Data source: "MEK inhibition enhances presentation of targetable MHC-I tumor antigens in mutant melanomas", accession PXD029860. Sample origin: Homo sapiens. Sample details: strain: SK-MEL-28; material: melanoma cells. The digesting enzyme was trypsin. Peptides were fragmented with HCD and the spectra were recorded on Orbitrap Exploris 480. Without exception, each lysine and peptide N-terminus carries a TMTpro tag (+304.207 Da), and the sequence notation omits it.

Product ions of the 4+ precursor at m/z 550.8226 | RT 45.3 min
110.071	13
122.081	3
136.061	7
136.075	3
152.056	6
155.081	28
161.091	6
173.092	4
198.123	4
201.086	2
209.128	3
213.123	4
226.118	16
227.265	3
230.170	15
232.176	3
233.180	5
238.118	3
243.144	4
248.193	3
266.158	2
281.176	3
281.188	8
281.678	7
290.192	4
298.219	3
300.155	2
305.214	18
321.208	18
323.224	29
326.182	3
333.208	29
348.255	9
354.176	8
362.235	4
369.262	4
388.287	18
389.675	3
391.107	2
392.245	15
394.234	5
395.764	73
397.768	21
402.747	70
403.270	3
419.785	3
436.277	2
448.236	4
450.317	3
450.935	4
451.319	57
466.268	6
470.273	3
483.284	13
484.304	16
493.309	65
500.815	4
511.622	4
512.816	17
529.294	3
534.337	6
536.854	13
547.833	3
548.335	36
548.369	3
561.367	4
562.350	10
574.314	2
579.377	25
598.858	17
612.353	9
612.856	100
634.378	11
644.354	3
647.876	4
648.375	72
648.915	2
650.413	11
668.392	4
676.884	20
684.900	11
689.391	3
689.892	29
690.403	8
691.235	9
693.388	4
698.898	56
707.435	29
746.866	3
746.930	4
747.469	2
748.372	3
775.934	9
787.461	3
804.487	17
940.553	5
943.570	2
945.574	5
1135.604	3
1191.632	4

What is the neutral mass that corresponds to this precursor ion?
It is 2199.261 Da, since (m/z − 1.00728) × 4 gives that value.

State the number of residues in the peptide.
Residues: 13.

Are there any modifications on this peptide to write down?
None.

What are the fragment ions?
612.86 is b6++ | 648.38 is b7++ | 402.75 is y5++ | 451.32 is y1 | 698.90 is b8++ | 548.34 is b5++ | 707.44 is y4 | 689.89 is b8-H2O++ | 155.08 is internal PG | 579.38 is y2 | 305.21 is intact tag | 804.49 is y5 | 512.82 is b4++ | 226.12 is internal PGA | 484.30 is b3++ | 650.41 is y3 | 562.35 is y2-NH3 | 775.93 is b10++ | 690.40 is y4-NH3 | 354.18 is internal PGAQ | 281.68 is y2-NH3++ | 394.23 is y5-NH3++ | 173.09 is internal AT | 561.37 is y2-H2O | 290.19 is y2++ | 369.26 is b1++ | 787.46 is y5-NH3 | 419.79 is b2++ | 201.09 is internal AE

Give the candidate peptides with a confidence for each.
KTEGAEATPGAQK
Confidence: 99%
Not ruled out: n/a

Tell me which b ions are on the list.
b1, b2, b3, b4, b5, b6, b7, b8 and b10.

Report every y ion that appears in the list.
y1, y2, y3, y4 and y5.

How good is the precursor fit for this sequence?
Calc. m/z 550.8243, error -3.1 ppm.